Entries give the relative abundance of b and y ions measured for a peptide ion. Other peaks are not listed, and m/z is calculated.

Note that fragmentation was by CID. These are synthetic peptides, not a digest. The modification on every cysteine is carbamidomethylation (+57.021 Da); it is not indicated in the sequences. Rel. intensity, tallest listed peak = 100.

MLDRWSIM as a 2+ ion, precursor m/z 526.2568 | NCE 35
150.06 6 y1
245.13 9 b2
263.14 15 y2
350.17 2 y3
351.67 1 b5^2
360.16 3 b3
395.19 6 b6^2
451.73 28 b7^2
460.74 4 y7^2
516.26 14 b4
536.25 2 y4
692.35 4 y5
702.34 11 b5
789.37 39 b6
807.38 34 y6
902.46 100 b7
920.47 7 y7

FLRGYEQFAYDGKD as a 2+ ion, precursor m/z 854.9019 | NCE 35
262.14 3 y2
319.16 29 y3
417.26 9 b3
434.19 16 y4
447.73 1 b7^2
472.21 1 y8^2
474.28 6 b4
521.26 5 b8^2
556.78 2 b9^2
597.25 28 y5
618.26 4 y10^2
637.35 20 b5
638.31 10 b10^2
646.78 2 y11^2
668.29 22 y6
695.82 10 b11^2
724.83 8 y12^2
766.39 47 b6
781.37 8 y13^2
788.38 44 b13^2
815.36 38 y7
894.45 42 b7
943.42 10 y8
1041.52 58 b8
1072.46 7 y9
1112.55 91 b9
1235.52 2 y10
1275.62 71 b10
1292.54 8 y11
1390.64 100 b11
1447.66 35 b12
1448.64 31 y12

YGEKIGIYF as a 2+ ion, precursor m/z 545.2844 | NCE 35
166.09 29 y1
221.09 12 b2
329.15 84 y2
350.13 11 b3
381.21 2 b7^2
435.24 2 y7^2
442.23 2 y3
462.74 71 b8^2
463.75 3 y8^2
478.23 8 b4
499.26 9 y4
591.31 14 b5
612.34 10 y5
648.34 5 b6
740.43 15 y6
761.42 100 b7
869.48 19 y7
924.48 78 b8
926.50 13 y8

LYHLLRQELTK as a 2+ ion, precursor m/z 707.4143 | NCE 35
248.16 11 y2
361.24 12 y3
414.21 34 b3
462.77 1 b7^2
490.29 6 y4
500.81 3 y8^2
527.30 41 b4
569.34 100 y9^2
583.84 34 b9^2
618.35 27 y5
634.36 32 b10^2
640.38 14 b5
650.87 20 y10^2
774.45 19 y6
796.48 13 b6
887.53 36 y7
924.54 8 b7
1000.61 35 y8
1053.58 42 b8
1137.67 10 y9
1166.67 52 b9
1267.72 24 b10

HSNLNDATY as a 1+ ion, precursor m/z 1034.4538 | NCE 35
339.14 3 b3
354.17 1 y3
452.23 12 b4
566.27 21 b5
583.24 3 y5
681.30 63 b6
696.32 8 y6
752.33 56 b7
810.36 12 y7
853.38 100 b8
897.39 7 y8

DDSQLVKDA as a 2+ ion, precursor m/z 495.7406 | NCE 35
205.08 37 y2
231.06 28 b2
318.09 3 b3
333.18 100 y3
337.20 2 y6^2
380.71 13 y7^2
393.70 5 b7^2
432.25 45 y4
438.23 22 y8^2
446.15 23 b4
451.22 62 b8^2
545.33 25 y5
559.24 33 b5
658.30 98 b6
673.39 12 y6
760.42 73 y7
786.40 52 b7
901.43 15 b8

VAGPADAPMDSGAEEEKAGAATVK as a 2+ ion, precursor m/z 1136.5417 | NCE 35
347.23 4 y3
396.22 1 b5
418.27 3 y4
489.30 5 y5
511.25 14 b6
546.32 11 y6
582.29 26 b7
617.36 11 y7
630.83 2 y13^2
679.34 4 b8
731.85 3 y15^2
745.46 11 y8
797.37 4 y16^2
810.38 6 b9
828.36 3 b17^2
845.90 20 y17^2
863.88 4 b18^2
874.50 21 y9
881.42 81 y18^2
892.39 3 b19^2
925.41 35 b10
927.91 5 b20^2
938.93 5 y19^2
963.43 3 b21^2
974.45 7 y20^2
1003.54 15 y10
1012.44 6 b11
1013.95 4 b22^2
1022.98 33 y21^2
1051.49 100 y22^2
1063.49 7 b23^2
1069.46 3 b12
1087.01 6 y23^2
1140.50 1 b13
1203.62 10 y12
1260.64 18 y13
1269.54 5 b14
1347.68 90 y14
1398.58 5 b15
1462.70 18 y15
1527.63 10 b16
1593.74 5 y16
1655.72 5 b17
1690.80 93 y17
1726.76 6 b18
1761.83 41 y18
1783.78 2 b19
1854.82 5 b20
1876.86 5 y19
1925.85 2 b21

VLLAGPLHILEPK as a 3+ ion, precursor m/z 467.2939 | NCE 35
213.16 11 b2
244.17 1 y2
326.24 3 b3
397.28 4 b4
502.30 9 y9^2
537.82 12 y10^2
578.86 1 b11^2
594.36 100 y11^2
650.90 5 y12^2

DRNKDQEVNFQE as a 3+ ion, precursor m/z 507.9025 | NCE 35
148.06 6 y1
257.64 3 b4^2
276.12 5 y2
423.19 2 y3
443.70 5 b7^2
493.24 14 b8^2
537.23 1 y4
550.26 37 b9^2
623.79 40 b10^2
687.82 100 b11^2

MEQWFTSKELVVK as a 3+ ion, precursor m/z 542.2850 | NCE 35
246.18 1 y2
261.09 10 b2
389.15 2 b3
401.76 1 y7^2
452.28 4 y8^2
458.33 2 y4
519.74 2 b8^2
525.81 5 y9^2
587.38 1 y5
618.85 25 y10^2
640.80 2 b10^2
682.88 100 y11^2
690.34 2 b11^2
722.30 1 b5
739.87 2 b12^2
747.40 77 y12^2

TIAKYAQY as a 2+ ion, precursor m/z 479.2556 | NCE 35
182.08 20 y1
215.14 32 b2
286.18 2 b3
310.14 3 y2
388.72 8 b7^2
414.27 2 b4
544.24 2 y4
577.33 2 b5
648.37 5 b6
672.34 6 y5
743.37 100 y6
776.43 29 b7

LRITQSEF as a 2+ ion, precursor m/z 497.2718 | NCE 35
166.09 44 y1
270.19 11 b2
295.13 5 y2
350.21 4 b6^2
382.16 17 y3
383.28 11 b3
414.73 50 b7^2
440.73 2 y7^2
484.32 8 b4
510.22 4 y4
611.27 3 y5
612.38 39 b5
699.41 16 b6
724.35 11 y6
828.46 100 b7